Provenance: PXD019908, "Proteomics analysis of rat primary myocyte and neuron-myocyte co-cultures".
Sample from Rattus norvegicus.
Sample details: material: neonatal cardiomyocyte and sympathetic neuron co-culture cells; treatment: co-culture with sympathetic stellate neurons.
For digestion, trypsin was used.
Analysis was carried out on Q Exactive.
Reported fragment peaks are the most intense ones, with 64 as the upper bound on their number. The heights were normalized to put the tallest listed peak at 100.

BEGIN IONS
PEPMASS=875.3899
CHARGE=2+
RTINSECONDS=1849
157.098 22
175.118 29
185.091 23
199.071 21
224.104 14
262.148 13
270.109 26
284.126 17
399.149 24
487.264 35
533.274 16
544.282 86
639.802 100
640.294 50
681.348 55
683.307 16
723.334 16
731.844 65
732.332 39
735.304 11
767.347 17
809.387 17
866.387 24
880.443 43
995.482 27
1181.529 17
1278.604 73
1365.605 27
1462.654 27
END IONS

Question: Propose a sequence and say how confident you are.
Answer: ESAPSPGEDAQHGPQSR
Probability: 0.99

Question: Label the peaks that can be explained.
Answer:
m/z 639.802: y12²⁺
m/z 544.282: y5
m/z 1278.604: y12
m/z 731.844: y14²⁺
m/z 681.348: y6
m/z 880.443: y8
m/z 487.264: y4
m/z 175.118: y1
m/z 995.482: y9
m/z 1462.654: y14
m/z 1365.605: y13
m/z 270.109: b3-H2O
m/z 866.387: parent-H2O²⁺
m/z 399.149: int. PGED
m/z 185.091: int. PS
m/z 157.098: int. PS-CO
m/z 199.071: b2-H2O
m/z 809.387: y7
m/z 1181.529: y11
m/z 284.126: int. PGE
m/z 767.347: y15²⁺
m/z 683.307: y13²⁺
m/z 723.334: y14-NH3²⁺
m/z 262.148: y2

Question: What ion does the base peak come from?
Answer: The identity of the m/z 639.802 peak is y12²⁺: the last 12 residues (PGEDAQHGPQSR), charge 2+.

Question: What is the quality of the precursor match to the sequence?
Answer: The theoretical value, m/z 875.3930, yields a relative error of -3.5 ppm.

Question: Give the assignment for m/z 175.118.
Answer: For m/z 175.118, the assignment is y1: the last residue (R), charge 1+.